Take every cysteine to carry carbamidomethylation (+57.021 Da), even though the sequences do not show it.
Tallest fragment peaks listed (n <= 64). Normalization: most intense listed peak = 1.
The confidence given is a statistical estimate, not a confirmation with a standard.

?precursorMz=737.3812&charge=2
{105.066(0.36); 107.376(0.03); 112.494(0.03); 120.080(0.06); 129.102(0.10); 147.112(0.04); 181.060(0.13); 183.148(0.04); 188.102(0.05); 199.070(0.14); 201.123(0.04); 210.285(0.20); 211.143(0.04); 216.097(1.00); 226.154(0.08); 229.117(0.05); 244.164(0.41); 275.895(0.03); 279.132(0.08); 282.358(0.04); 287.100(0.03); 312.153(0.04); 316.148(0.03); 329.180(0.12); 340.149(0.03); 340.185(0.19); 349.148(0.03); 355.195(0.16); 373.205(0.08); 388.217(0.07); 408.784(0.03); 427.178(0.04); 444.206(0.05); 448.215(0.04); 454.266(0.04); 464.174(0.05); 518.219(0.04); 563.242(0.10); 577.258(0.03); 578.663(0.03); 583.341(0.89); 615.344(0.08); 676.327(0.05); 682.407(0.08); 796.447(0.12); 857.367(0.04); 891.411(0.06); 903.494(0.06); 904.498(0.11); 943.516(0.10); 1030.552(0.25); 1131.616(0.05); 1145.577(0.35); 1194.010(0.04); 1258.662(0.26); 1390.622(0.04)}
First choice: SQLDSFNVPIEPK (very strong)
Monoisotopic mass: 1472.7511 Da
Fragment assignments: immonium F at 120.080, y1-H2O at 129.102, y1 at 147.112, internal PI-CO at 183.148, a2 at 188.102, b2-NH3 at 199.070, internal LD-CO at 201.123, internal PI at 211.143, b2 at 216.097, y2-H2O at 226.154, internal LD at 229.117, y2 at 244.164, b3-NH3 at 312.153, internal LDS at 316.148, b3 at 329.180, internal PIE at 340.185, internal SFN at 349.148, y3-H2O at 355.195, y3 at 373.205, b4-NH3 at 427.178, b4 at 444.206, internal SFNV at 448.215, internal DSFN at 464.174, y5 at 583.341, y6 at 682.407, y7 at 796.447, b8 at 891.411, y8 at 943.516, y9 at 1030.552, y10 at 1145.577, y11 at 1258.662

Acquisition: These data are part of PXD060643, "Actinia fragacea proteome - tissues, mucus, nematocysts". The sample under study is from Actinia fragacea. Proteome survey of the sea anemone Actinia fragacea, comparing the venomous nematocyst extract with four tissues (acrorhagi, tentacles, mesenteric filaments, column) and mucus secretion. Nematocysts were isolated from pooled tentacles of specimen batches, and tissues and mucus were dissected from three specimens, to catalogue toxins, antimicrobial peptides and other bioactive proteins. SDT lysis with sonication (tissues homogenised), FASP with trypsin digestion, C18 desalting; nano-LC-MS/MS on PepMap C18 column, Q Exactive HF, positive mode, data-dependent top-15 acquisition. Experimental condition: extract: SDT buffer protein extract, trypsin digest. Digested with trypsin. The peptides were measured on Q Exactive HF.